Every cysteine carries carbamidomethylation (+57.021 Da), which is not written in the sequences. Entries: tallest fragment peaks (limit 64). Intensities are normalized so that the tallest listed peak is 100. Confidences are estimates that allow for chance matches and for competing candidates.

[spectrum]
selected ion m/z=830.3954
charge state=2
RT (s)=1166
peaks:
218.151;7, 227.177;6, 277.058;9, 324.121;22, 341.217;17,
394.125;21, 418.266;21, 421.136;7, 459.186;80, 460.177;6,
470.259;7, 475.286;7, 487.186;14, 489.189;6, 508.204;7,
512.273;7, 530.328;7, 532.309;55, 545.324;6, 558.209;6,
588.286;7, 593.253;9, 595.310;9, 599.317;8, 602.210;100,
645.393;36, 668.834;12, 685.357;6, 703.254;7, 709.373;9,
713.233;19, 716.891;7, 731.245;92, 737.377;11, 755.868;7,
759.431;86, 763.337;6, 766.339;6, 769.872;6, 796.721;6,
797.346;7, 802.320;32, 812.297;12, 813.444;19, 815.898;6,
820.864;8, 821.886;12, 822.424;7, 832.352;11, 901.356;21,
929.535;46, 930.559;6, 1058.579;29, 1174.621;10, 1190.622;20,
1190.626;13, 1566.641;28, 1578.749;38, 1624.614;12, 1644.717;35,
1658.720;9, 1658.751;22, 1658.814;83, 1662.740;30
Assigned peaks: 218.151 y2 +AK, 418.266 y4 +SI, 532.309 y5 +N, 645.393 y6 +L, 759.431 y7 +N, 929.535 y9 +VA, 1058.579 y10 +E, 668.834 y12²⁺ +YD, 324.121 b3 +(-17.03)-QPD, 487.186 b4 +Y, 602.210 b5 +D, 731.245 b6 +E, 901.356 b8 +VA, 813.444 y8-NH3, 713.233 b6-H2O, 812.297 b7-H2O, 459.186 a4, 703.254 a6, 821.886 parent-NH3²⁺, 394.125 DYD internal
Leading candidate: (-17.03)-QPDYDEVANLNSIAK
Probability: 99%
PTMs: cyclisation to pyroglutamate on the N-terminus; Chemical formula: C72H110N18O27; Precursor error: -1.5 ppm; Explained intensity: 55%; Bonds covered: 9 of 14; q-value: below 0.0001; From protein: N-acetylglucosamine-6-phosphate deacetylase (Amuc_0948, B2UQP5); Organism: Akkermansia muciniphila

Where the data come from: Sample origin: Akkermansia muciniphila ATCC BAA-835. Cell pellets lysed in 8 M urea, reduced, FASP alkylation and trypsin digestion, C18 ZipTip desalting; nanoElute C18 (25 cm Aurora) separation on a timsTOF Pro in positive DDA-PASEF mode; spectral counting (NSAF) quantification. Conditions of this sample: strain: ATCC BAA-835; treatment: monoculture; medium: BHI base medium; material: cell pellet; time: 24 h. Digestion of the proteins employed trypsin. The instrument was timsTOF Pro.